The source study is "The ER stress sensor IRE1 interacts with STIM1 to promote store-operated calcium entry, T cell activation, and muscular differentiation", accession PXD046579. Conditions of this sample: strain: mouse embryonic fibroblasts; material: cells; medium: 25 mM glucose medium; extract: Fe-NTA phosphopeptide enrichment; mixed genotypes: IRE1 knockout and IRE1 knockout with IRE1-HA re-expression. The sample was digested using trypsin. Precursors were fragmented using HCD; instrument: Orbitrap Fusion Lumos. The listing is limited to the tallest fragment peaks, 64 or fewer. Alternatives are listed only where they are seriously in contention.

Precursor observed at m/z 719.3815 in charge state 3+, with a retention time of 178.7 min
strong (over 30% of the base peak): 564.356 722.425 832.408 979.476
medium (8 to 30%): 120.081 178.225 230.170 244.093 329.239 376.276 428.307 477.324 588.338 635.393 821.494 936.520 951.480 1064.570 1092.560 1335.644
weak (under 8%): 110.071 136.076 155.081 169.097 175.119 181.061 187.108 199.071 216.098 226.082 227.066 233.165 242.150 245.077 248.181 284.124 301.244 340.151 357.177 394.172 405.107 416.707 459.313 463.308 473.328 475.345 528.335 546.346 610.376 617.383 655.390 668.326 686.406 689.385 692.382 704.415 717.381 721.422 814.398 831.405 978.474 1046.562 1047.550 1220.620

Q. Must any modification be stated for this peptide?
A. Yes, it carries a TMT 6/10/11-plex tag on the N-terminus, carbamidomethylation on C3 and a TMT 6/10/11-plex tag on K15.

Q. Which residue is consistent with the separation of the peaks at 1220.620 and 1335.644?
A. The observed gap, 115.024, agrees with the residue mass of aspartate (D), 115.027.

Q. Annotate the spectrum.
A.
- 376.276: y1
- 477.324: y2
- 564.356: y3
- 635.393: y4
- 722.425: y5
- 821.494: y6
- 936.520: y7
- 1064.570: y8
- 329.239: b1
- 428.307: b2
- 588.338: b3
- 717.381: b4
- 832.408: b5
- 979.476: b6
- 1092.560: b7
- 1220.620: b8
- 1335.644: b9
- 459.313: y2-H2O
- 546.346: y3-H2O
- 617.383: y4-H2O
- 704.415: y5-H2O
- 1046.562: y8-H2O
- 1047.550: y8-NH3
- 814.398: b5-H2O
- 301.244: a1
- 689.385: a4
- 951.480: a6
- 169.097: internal-VS-H2O
- 187.108: internal-VS
- 216.098: internal-QD-CO
- 227.066: internal-ED-H2O
- 242.150: internal-LQ
- 244.093: internal-QD
- 245.077: internal-ED
- 357.177: internal-LQD
- 405.107: internal-C[Carbamidomethyl]ED
- 120.081: Imm-F
- 230.170: intact tag

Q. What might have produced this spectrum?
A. [TMT6plex]-VVC[Carbamidomethyl]EDFLQDVSASTK[TMT6plex]
Est. probability: 99%
Lower-ranked matches: n/a

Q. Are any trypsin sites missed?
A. Zero.

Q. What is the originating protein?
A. Poly [ADP-ribose] polymerase (Parp1, Q921K2), residues 454 to 468.

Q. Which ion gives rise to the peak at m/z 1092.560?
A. That's b7 at m/z 1092.560, in other words the first 7 residues (VVCEDFL), charge 1+.

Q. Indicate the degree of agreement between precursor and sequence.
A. Calculated m/z 719.3818 implies an error of -0.5 ppm.